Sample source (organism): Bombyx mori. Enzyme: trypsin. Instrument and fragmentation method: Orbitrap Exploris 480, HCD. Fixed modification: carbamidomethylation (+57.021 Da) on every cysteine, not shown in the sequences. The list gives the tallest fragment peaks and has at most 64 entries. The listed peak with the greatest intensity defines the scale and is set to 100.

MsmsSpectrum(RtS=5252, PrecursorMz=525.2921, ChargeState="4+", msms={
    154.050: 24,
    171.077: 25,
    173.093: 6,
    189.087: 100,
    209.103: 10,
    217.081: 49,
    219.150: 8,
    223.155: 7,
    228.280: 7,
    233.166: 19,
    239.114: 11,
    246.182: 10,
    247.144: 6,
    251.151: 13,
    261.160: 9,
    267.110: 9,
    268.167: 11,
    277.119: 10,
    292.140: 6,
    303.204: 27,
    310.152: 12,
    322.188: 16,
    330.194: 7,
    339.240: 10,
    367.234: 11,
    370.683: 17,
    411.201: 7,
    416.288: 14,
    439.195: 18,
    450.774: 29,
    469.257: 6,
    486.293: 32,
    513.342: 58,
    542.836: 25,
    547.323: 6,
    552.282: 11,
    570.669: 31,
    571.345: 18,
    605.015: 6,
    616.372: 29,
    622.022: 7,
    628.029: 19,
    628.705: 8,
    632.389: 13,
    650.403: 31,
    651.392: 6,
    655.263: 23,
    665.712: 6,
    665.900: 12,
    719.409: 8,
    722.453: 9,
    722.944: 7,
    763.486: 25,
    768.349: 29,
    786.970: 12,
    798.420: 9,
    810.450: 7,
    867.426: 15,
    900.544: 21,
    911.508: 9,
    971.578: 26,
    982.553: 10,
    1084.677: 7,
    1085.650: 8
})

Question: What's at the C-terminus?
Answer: Lysine (K).

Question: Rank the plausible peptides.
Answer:
1) SEATHELVFIAHLHPLGVK (confidence 0.99)

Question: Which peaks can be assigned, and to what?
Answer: 173.093 int. AT, 189.087 a2, 209.103 int. AH, 217.081 b2, 219.150 int. VF-28, 223.155 int. HL-28, 233.166 int. FI-28, 239.114 int. TH, 246.182 y2, 247.144 int. VF, 251.151 int. HL, 261.160 int. FI, 267.110 int. HE, 268.167 int. PLG, 292.140 int. ATH-18, 303.204 y3, 310.152 int. ATH, 322.188 int. IAH, 367.234 int. PLGV, 416.288 y4, 439.195 int. EATH, 450.774 y8^2, 469.257 int. FIAH, 486.293 y9^2, 513.342 y5, 542.836 y10^2, 570.669 y15^3, 616.372 y11^2, 628.029 y17^3, 650.403 y6, 655.263 b6, 665.900 y12^2, 722.453 y13^2, 763.486 y7, 768.349 b7, 786.970 y14^2, 867.426 b8, 900.544 y8, 971.578 y9, 1084.677 y10

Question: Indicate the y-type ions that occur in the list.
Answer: y2, y3, y4, y5, y6, y7, y8, y9, y10, y11, y12, y13, y14, y15 and y17.

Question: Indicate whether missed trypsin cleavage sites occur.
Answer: The peptide contains none.

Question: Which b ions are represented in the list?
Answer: b2, b6, b7 and b8.

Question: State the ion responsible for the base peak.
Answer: m/z 189.087 represents a2, namely the first 2 residues (SE), charge 1+, minus CO.